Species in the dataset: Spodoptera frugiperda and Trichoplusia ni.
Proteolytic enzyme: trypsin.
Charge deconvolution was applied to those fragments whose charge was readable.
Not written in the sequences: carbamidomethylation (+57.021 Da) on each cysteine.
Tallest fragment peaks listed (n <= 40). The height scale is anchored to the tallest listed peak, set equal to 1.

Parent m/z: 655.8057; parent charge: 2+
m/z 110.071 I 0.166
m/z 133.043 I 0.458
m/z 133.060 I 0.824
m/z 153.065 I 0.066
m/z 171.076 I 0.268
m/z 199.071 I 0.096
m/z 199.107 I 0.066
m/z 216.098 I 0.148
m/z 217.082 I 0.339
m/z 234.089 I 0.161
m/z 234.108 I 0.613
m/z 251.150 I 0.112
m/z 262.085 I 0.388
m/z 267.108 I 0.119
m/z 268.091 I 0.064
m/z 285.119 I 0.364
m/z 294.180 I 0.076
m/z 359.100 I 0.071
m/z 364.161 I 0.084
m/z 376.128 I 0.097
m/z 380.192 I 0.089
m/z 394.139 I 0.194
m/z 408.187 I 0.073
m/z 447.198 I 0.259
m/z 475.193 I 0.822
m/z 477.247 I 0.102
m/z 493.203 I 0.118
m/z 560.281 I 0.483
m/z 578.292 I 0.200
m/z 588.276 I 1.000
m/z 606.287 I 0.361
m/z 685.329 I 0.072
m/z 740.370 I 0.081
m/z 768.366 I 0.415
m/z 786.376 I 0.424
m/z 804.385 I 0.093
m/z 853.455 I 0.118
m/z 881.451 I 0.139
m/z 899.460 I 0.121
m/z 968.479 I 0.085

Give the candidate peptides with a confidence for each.
EPEHLPTICTN
Confidence: confident

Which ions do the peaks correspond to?
133.06 (y1) | 234.11 (y2) | 394.14 (y3) | 493.20 (b4) | 606.29 (b5) | 804.39 (b7) | 216.10 (y2-H2O) | 217.08 (y2-NH3) | 376.13 (y3-H2O) | 475.19 (b4-H2O) | 588.28 (b5-H2O) | 685.33 (b6-H2O) | 786.38 (b7-H2O) | 899.46 (b8-H2O) | 199.11 (a2) | 578.29 (a5) | 234.09 (internal CT-CO) | 251.15 (internal HL) | 262.09 (internal CT) | 267.11 (internal EH) | 364.16 (internal PEH) | 380.19 (internal EHL) | 477.25 (internal PEHL) | 110.07 (imm H) | 133.04 (imm C(cam))

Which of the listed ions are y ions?
y1, y2 and y3.

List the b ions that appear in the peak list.
b4, b5 and b7.